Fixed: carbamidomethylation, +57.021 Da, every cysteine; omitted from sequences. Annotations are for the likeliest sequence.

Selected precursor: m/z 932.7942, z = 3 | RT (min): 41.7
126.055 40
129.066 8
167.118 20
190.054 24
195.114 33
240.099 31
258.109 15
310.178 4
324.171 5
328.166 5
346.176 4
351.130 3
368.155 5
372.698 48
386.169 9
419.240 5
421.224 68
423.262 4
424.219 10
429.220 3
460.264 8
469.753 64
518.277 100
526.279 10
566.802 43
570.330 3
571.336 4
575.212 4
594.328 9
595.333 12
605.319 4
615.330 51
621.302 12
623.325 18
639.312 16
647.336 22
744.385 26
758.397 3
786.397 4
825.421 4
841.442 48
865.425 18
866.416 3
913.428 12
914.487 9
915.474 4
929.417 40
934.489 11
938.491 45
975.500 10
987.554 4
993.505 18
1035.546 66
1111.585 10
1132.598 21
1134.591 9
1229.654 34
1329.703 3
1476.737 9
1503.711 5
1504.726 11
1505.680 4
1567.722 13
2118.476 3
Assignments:
y9²⁺: 518.277
y7²⁺: 421.224
y9: 1035.546
y8²⁺: 469.753
y11²⁺: 615.330
y7: 841.442
y6²⁺: 372.698
y8: 938.491
y10²⁺: 566.802
b7: 929.417
y11: 1229.654
internal-PP: 195.114
internal-EQ-H2O: 240.099
y6: 744.385
b1: 190.054
y5: 647.336
y10: 1132.598
internal-PP-CO: 167.118
internal-PPQTSQ: 639.312
internal-EQ: 258.109
b13: 1567.722
y17²⁺: 934.489
internal-PPQT: 424.219
y20²⁺: 1111.585
internal-EQQ: 386.169
y5²⁺: 324.171
internal-EQQ-H2O: 368.155
y3: 419.240
b4: 575.212
Leading candidate: [+42.0106]-M[+15.9949]EQQPTRPPQTSQPPPPPPPMPFR, 90%
Modifications: acetylation on the N-terminus and oxidation on M1
Chemical formula: C124H190N34O36S2
Theoretical neutral mass: 2795.3523 Da
Matched intensity: 76%
From protein: ELL-associated factor 1 (EAF1, Q96JC9)
Protein positions: 123-146
Taxon: Homo sapiens
Observed mass: 2795.361 Da
Residues the ladder does not order: E2-Q4, P5-R7, P8-Q13, P20-M21, P22-R24

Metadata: Derived from Homo sapiens. The peptides result from digestion with trypsin. The technique used to fragment the peptides was HCD.